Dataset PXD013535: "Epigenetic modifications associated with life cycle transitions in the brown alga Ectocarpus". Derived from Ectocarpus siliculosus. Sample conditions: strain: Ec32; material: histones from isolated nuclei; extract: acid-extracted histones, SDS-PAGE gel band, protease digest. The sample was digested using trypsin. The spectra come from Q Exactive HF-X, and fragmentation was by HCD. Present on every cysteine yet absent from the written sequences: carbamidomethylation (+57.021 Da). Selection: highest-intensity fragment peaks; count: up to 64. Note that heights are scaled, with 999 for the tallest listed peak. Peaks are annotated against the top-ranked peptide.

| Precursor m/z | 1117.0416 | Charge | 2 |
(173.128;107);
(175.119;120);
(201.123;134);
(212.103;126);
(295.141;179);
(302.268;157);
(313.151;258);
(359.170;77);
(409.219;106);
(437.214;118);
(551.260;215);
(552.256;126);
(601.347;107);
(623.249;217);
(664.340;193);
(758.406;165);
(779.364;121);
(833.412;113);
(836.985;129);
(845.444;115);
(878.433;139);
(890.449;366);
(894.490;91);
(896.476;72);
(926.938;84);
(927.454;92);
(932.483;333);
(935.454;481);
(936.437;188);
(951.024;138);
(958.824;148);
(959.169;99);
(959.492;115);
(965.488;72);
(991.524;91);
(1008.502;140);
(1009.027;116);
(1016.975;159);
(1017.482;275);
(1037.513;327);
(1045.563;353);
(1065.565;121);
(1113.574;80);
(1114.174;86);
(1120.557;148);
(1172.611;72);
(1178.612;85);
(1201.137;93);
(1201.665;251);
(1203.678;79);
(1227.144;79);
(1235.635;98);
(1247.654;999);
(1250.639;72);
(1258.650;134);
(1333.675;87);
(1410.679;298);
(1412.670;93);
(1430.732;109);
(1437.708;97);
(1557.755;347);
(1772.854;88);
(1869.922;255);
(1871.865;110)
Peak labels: 175.119 y1 +R | 833.412 y8 | 890.449 y9 +G | 1037.513 y10 +F | 1247.654 y12 +PI | 1410.679 y13 +M[+31.9898] | 1557.755 y14 +F | 1772.854 y16 +SQ | 1869.922 y17 +P | 935.454 y17++ | 1016.975 y18++ +Y | 201.123 b2 +SL | 758.406 y7-H2O | 926.938 y17-NH3++ | 173.128 a2 | 295.141 int PSQ-H2O | 313.151 int PSQ | 623.249 int PSQFM[+31.9898] | 1017.482 y18++ iso1
Candidate: SLYPSQFM[+31.9898]PIFGGSTGGWLR
Chance of being right: 90%
Modifications: dioxidation on M8
Chemical formula: C103H149N25O29S
Calculated mass: 2232.0674 Da
Error: +0.6 ppm
Explained intensity: 47%
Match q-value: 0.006
Neutral mass: 2232.069 Da
Residues whose order the peaks leave open: S1-L2, S5-Q6, P9-I10, G13-L19